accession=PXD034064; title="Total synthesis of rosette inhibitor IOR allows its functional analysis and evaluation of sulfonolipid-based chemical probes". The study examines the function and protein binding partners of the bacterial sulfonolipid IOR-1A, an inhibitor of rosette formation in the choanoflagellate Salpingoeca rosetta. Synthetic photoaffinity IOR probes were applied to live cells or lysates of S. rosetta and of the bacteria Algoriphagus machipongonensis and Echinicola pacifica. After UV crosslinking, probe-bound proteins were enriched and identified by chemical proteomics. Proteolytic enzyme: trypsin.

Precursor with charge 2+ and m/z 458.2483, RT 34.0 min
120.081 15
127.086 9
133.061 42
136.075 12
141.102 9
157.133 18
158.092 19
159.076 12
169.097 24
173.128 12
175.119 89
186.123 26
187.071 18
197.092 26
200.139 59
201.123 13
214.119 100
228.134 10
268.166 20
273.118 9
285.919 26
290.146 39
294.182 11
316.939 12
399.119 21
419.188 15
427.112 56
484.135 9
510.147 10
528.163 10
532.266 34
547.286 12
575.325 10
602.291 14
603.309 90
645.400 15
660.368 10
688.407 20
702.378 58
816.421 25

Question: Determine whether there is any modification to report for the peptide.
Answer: Modifications to report: none.

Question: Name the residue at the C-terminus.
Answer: R (arginine).

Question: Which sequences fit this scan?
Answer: VNVALEDR
Chance of being right: 99%

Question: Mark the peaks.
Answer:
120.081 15 none
127.086 9 none
133.061 42 none
136.075 12 none
141.102 9 none
157.133 18 none
158.092 19 y1-NH3
159.076 12 none
169.097 24 none
173.128 12 none
175.119 89 y1
186.123 26 a2
187.071 18 none
197.092 26 b2-NH3
200.139 59 none
201.123 13 none
214.119 100 b2
228.134 10 none
268.166 20 none
273.118 9 y2-NH3
285.919 26 none
290.146 39 y2
294.182 11 none
316.939 12 none
399.119 21 none
419.188 15 y3
427.112 56 none
484.135 9 none
510.147 10 none
528.163 10 none
532.266 34 none
547.286 12 none
575.325 10 none
602.291 14 none
603.309 90 y5
645.400 15 none
660.368 10 none
688.407 20 none
702.378 58 y6
816.421 25 y7

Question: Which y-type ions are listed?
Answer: y1, y2, y3, y5, y6 and y7.

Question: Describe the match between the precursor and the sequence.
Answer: Theory gives m/z 458.2483; the error is then -0.1 ppm.